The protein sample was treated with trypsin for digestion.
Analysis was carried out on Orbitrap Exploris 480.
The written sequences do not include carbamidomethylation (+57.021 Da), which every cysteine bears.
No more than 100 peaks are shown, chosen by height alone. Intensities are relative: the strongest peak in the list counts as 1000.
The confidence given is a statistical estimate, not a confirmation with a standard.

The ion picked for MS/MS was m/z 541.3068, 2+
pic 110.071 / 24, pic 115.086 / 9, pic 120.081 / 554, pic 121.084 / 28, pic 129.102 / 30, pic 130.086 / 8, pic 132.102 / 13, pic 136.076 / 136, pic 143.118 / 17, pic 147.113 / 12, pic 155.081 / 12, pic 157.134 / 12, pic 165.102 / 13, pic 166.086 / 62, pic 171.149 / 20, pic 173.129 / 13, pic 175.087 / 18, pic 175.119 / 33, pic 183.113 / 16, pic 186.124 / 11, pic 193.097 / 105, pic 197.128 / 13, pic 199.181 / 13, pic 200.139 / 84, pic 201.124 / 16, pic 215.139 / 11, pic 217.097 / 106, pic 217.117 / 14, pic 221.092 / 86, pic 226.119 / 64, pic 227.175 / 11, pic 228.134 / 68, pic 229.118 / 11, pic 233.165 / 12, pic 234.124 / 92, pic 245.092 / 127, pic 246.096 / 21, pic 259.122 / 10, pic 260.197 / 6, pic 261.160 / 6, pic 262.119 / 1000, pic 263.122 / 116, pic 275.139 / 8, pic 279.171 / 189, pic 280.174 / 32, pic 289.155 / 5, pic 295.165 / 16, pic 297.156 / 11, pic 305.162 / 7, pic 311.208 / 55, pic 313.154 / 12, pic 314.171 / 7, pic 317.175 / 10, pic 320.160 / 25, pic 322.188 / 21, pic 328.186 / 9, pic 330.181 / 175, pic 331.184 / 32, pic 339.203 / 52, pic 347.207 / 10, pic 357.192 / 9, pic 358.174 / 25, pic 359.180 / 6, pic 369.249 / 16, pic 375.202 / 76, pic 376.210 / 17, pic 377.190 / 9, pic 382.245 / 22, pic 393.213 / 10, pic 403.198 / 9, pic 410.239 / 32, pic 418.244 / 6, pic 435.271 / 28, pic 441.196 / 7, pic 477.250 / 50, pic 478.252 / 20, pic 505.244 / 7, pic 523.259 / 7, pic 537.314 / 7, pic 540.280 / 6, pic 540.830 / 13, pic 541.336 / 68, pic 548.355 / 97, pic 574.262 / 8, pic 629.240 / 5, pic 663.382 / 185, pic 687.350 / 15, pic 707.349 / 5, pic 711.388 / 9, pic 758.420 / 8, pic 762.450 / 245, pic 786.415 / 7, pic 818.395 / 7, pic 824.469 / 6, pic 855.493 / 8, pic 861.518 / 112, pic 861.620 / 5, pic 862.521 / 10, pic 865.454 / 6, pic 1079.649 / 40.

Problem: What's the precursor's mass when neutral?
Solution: 1080.599 Da, obtained as 2 × (m/z − 1.00728).

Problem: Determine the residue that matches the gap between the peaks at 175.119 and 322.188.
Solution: Observed 147.069, residue mass 147.068, matched to phenylalanine (F).

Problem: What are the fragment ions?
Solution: 175.12 is y1 +R, 322.19 is y2 +F, 435.27 is y3 +L, 548.36 is y4 +I, 663.38 is y5 +D, 762.45 is y6 +V, 861.52 is y7 +V, 221.09 is b2 +GY, 320.16 is b3 +V, 305.16 is y2-NH3, 418.24 is y3-NH3, 193.10 is a2, 314.17 is int. VVD, 328.19 is int. VDI, 120.08 is imm(F), 136.08 is imm(Y), 121.08 is imm(F) iso1, 862.52 is y7 iso1

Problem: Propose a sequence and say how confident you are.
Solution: GYVVDILFR
Confidence: 0.99

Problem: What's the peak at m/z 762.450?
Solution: The peak at m/z 762.450 belongs to y6, i.e. the last 6 residues (VDILFR), charge 1+.

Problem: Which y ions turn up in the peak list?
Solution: y1, y2, y3, y4, y5, y6 and y7.

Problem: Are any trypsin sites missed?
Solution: No site was missed.

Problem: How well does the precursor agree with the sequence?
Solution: The deviation from the calculated m/z of 541.3057 is +2.1 ppm.